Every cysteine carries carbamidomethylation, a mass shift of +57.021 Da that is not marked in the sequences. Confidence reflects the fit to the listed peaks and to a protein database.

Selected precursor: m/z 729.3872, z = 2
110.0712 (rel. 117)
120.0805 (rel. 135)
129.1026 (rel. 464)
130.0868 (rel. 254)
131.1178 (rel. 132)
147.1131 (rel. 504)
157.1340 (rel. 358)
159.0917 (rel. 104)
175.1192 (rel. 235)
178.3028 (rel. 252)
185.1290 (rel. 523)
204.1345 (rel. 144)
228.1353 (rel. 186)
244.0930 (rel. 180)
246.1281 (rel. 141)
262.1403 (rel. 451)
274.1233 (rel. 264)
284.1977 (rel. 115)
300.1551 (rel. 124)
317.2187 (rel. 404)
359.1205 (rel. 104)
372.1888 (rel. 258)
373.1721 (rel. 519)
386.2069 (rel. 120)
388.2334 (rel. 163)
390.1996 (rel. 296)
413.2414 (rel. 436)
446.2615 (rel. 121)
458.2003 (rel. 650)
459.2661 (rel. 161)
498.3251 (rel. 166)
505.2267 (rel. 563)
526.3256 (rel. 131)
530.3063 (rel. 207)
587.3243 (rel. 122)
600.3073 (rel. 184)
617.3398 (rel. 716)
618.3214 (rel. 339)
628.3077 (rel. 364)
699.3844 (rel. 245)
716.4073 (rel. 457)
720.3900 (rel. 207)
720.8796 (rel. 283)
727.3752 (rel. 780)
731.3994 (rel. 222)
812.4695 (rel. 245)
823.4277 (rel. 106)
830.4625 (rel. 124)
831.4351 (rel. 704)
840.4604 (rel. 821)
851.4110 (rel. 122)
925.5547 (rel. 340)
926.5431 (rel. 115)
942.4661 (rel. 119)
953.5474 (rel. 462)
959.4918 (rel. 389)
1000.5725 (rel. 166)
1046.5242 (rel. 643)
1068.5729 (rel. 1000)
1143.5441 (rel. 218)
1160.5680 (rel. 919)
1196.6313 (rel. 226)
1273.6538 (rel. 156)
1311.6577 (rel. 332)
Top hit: RGEDGIVLIDQDK
Confidence: 99%
Alternatives: none in contention
Theoretical neutral mass: 1456.7522 Da | Explained intensity: 50% | Backbone bonds with an ion: 8 of 12 | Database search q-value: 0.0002 | Observed mass: 1456.760 Da | Residues whose order the peaks leave open: R1-D4, G5-I6
Peak annotations: 147.11: y_1 +K, 262.14: y_2 +D, 390.20: y_3 +Q, 505.23: y_4 +D, 731.40: y_6 +LI, 830.46: y_7 +V, 1000.57: y_9 +GI, 458.20: b_4, 628.31: b_6 +GI, 727.38: b_7 +V, 840.46: b_8 +L, 953.55: b_9 +I, 1068.57: b_10 +D, 1196.63: b_11 +Q, 1311.66: b_12 +D, 129.10: y_1-H2O, 130.09: y_1-NH3, 372.19: y_3-H2O, 373.17: y_3-NH3, 823.43: b_8-NH3, 699.38: a_7, 812.47: a_8, 925.55: a_9, 720.88: precursor-NH3 2+, 244.09: internal DQ, 359.12: internal DQD

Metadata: The protease here was trypsin. For these measurements the instrument was Orbitrap Fusion Lumos and fragmentation was done by HCD.